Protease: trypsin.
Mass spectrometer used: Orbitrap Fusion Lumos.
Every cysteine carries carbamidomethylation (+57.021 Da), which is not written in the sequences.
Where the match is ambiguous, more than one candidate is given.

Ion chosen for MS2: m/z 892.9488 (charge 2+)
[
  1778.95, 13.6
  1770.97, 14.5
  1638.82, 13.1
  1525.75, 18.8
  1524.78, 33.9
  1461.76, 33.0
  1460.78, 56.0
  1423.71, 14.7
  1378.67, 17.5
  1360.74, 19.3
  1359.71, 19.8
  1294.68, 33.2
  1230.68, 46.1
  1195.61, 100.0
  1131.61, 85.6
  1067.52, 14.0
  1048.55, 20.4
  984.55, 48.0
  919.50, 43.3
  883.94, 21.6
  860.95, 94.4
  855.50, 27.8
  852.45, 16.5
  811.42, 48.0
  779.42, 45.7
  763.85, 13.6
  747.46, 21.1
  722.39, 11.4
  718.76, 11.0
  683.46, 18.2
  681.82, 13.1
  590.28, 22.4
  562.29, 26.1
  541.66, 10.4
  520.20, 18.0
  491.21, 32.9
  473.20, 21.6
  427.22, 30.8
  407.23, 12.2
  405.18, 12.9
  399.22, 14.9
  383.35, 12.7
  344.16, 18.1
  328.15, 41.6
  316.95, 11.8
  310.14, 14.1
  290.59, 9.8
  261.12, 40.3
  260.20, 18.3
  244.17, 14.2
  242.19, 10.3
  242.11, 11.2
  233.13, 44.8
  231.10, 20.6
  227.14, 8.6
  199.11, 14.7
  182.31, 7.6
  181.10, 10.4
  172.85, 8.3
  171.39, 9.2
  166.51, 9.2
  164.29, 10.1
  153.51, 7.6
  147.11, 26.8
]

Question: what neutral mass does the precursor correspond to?
1783.883 Da, the result of (m/z minus 1.00728) times 2.

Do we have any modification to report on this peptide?
Yes, the following: oxidation on M13.

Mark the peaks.
147.11 = y1, 260.20 = y2, 407.23 = y3, 747.46 = y6, 919.50 = y8, 1048.55 = y9, 1195.61 = y10, 1294.68 = y11, 1423.71 = y12, 1524.78 = y13, 811.42 = y14 2+, 261.12 = b2, 491.21 = b4, 590.28 = b5, 1378.67 = b12, 242.19 = y2-H2O, 683.46 = y6-CH4SO, 855.50 = y8-CH4SO, 984.55 = y9-CH4SO, 1131.61 = y10-CH4SO, 1230.68 = y11-CH4SO, 1460.78 = y13-CH4SO, 779.42 = y14-CH4SO 2+, 344.16 = b3-H2O, 473.20 = b4-H2O, 233.13 = a2, 562.29 = a5, 860.95 = parent-CH4SO 2+, 883.94 = parent-H2O 2+, 310.14 = internal-PTE-H2O, 328.15 = internal-PTE, 427.22 = internal-PTEV

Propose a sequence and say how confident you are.
* YPTEVFEGDRLAM[Oxidation]LK | 99%

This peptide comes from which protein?
Hypothetical lipoprotein (Fjoh_2215, A5FHS4), residues 139 to 153.

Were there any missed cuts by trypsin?
Yes, 1; the enzyme did not cut after R10.